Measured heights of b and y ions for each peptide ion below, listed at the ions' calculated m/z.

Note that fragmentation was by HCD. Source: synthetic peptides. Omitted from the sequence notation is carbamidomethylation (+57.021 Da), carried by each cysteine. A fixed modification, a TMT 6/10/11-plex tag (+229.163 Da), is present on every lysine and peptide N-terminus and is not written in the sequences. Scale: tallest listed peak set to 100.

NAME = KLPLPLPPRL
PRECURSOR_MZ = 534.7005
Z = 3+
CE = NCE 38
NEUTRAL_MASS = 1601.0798
m/z (Th)	Intensity	assignment
132.10	1	y1
241.66	3	y4++
288.20	1	y2
294.22	38	b1++
346.73	4	y6++
350.76	83	b2++
385.26	2	y3
399.29	20	b3++
455.83	100	b4++
482.31	31	y4
504.35	10	b5++
560.90	43	b6++
587.43	11	b1
595.39	5	y5
692.45	59	y6
700.51	6	b2
805.53	4	y7
902.58	23	y8
910.65	3	b4
1015.67	3	y9
1120.79	1	b6

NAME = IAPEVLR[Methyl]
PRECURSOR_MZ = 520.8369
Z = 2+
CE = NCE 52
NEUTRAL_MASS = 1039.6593
m/z (Th)	Intensity	assignment
189.13	100	y1
302.22	5	y2
343.25	60	b1
401.29	11	y3
414.29	77	b2
511.34	4	b3
530.33	3	y4
627.38	5	y5
640.39	32	b4
698.42	4	y6
739.46	1	b5

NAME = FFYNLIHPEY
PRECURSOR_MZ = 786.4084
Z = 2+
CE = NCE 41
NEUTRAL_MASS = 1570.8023
m/z (Th)	Intensity	assignment
182.08	2	y1
311.12	2	y2
377.24	16	b1
408.18	10	y3
524.31	25	b2
687.37	26	b3
801.41	100	b4
914.50	44	b5
1027.58	9	b6

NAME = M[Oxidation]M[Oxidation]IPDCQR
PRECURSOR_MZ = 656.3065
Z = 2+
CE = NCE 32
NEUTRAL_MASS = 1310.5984
m/z (Th)	Intensity	assignment
175.12	17	y1
303.18	2	y2
377.21	11	b1
463.21	100	y3
524.24	4	b2
637.33	16	b3
675.29	25	y5
788.37	6	y6
849.40	17	b5
935.41	7	y7
1137.49	3	b7

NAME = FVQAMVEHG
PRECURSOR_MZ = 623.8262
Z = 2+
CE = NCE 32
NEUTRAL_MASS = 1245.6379
m/z (Th)	Intensity	assignment
213.10	100	y2
342.14	13	y3
377.24	21	b1
441.21	4	y4
476.31	21	b2
586.31	4	b8++
604.37	39	b3

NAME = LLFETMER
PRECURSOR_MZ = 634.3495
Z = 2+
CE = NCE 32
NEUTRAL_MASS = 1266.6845
m/z (Th)	Intensity	assignment
175.12	100	y1
304.16	4	y2
343.25	49	b1
435.20	3	y3
456.34	29	b2
536.25	40	y4
603.41	19	b3
665.29	10	y5
732.45	49	b4
812.36	29	y6
833.50	42	b5
925.44	55	y7
964.54	22	b6
1093.58	43	b7

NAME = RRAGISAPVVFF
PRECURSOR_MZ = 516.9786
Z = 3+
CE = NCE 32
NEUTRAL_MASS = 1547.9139
m/z (Th)	Intensity	assignment
166.09	18	y1
313.15	19	y2
435.78	1	b6++
471.30	11	b7++
519.82	7	b8++
569.36	81	b9++
618.89	100	b10++
670.43	2	b4
692.42	23	b11++
1137.71	1	b9

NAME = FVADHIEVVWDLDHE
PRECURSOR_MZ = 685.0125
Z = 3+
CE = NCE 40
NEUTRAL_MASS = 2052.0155
m/z (Th)	Intensity	assignment
148.06	2	y1
285.12	28	y2
377.24	7	b1
400.15	9	y3
400.22	51	b5++
456.76	11	b6++
476.31	8	b2
513.23	6	y4
521.28	31	b7++
547.34	8	b3
570.82	7	b8++
628.26	7	y5
662.37	100	b4
799.43	17	b5
814.34	4	y6
913.41	2	y7
1012.47	1	y8

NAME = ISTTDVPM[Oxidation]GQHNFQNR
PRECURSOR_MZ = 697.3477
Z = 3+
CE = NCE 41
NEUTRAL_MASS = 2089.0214
m/z (Th)	Intensity	assignment
175.12	9	y1
289.16	4	y2
343.25	16	b1
408.20	6	y6++
417.22	5	y3
430.29	9	b2
500.74	2	y8++
531.33	8	b3
564.29	10	y4
574.26	2	y9++
632.38	7	b4
678.33	21	y5
747.41	100	b5
815.39	16	y6
846.48	13	b6
943.45	2	y7
1000.47	11	y8

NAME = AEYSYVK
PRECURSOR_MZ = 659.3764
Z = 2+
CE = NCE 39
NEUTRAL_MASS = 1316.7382
m/z (Th)	Intensity	assignment
301.21	52	b1
376.28	100	y1
430.25	96	b2
475.34	44	y2
593.31	44	b3
638.41	34	y3
680.35	60	b4
725.44	45	y4
843.41	55	b5
888.50	33	y5
942.48	33	b6
1017.55	24	y6

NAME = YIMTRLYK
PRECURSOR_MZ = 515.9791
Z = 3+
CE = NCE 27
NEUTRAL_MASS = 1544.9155
m/z (Th)	Intensity	assignment
270.17	15	y2++
376.28	63	y1
393.23	12	b1
447.76	100	b5++
455.29	8	y5++
504.30	24	b6++
506.32	37	b2
520.81	11	y6++
539.34	88	y2
577.35	28	y7++
585.83	15	b7++
637.36	30	b3
652.42	57	y3
738.41	10	b4